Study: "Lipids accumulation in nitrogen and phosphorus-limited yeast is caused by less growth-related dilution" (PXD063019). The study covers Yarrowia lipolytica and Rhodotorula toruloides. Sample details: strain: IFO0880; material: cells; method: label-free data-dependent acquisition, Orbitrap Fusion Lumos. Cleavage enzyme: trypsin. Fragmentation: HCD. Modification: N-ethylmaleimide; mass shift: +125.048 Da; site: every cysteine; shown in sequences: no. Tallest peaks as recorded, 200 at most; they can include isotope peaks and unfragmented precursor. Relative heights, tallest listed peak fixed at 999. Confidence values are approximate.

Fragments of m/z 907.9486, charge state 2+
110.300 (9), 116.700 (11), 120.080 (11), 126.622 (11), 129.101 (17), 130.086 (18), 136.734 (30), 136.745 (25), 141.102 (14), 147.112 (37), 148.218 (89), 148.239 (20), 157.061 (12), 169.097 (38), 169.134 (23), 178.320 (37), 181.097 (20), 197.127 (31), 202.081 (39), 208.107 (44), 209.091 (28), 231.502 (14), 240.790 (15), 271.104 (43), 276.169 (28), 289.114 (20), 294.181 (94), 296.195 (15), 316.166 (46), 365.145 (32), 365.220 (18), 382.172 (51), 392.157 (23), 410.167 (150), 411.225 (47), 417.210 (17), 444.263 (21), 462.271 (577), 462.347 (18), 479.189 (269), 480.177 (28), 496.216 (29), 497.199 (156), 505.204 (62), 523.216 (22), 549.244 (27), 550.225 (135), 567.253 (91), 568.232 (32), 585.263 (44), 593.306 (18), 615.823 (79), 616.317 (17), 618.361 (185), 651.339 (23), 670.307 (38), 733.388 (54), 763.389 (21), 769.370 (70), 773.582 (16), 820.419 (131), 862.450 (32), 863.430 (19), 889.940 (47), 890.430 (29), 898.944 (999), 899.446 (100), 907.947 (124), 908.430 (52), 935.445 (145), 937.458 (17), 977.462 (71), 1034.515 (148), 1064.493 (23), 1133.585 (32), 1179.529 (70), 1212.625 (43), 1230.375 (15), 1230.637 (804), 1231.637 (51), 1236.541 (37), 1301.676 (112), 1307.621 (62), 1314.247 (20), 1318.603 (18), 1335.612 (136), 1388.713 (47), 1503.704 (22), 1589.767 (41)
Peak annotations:
147.112: y1
294.181: y2
365.220: y3
462.271: y4
618.361: y6
733.388: y7
820.419: y8
935.445: y9
1034.515: y10
1133.585: y11
1230.637: y12
615.823: y12(2+)
1301.676: y13
651.339: y13(2+)
1388.713: y14
1589.767: y16
585.263: b6
129.101: y1-18
130.086: y1-17
276.169: y2-18
444.263: y4-18
1212.625: y12-18
208.107: b2-18
209.091: b2-17
410.167: b4-17
496.216: b5-18
497.199: b5-17
567.253: b6-18
568.232: b6-17
863.430: b9-17
977.462: b10-18
1064.493: b11-18
1179.529: b12-18
1236.541: b13-18
1335.612: b14-18
1503.704: b16-18
898.944: p-18(2+)
907.947: p(2+)
141.102: internal-AP-28
169.097: internal-AP
169.134: internal-PV-28
197.127: internal-PV
202.081: internal-SN
271.104: internal-SNS-18
289.114: internal-SNS
296.195: internal-PVV
316.166: internal-PAF
411.225: internal-PVVD
120.080: Imm-F
899.446: p-18(2+)+i
1231.637: y12+i
Putative peptide: QPSNSAPVVDSN(+0.98)GVPAFK - 0.99
Chemical formula: C79H123N21O28
Calculated mass: 1813.8846 Da
Bonds covered: 14 of 17
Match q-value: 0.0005
Protein match: Hsp70 protein-domain containing protein (FGENESH: predicted gene_3.284, A0A0K3CBG2)
Species: Rhodotorula toruloides
Neutral mass: 1813.883 Da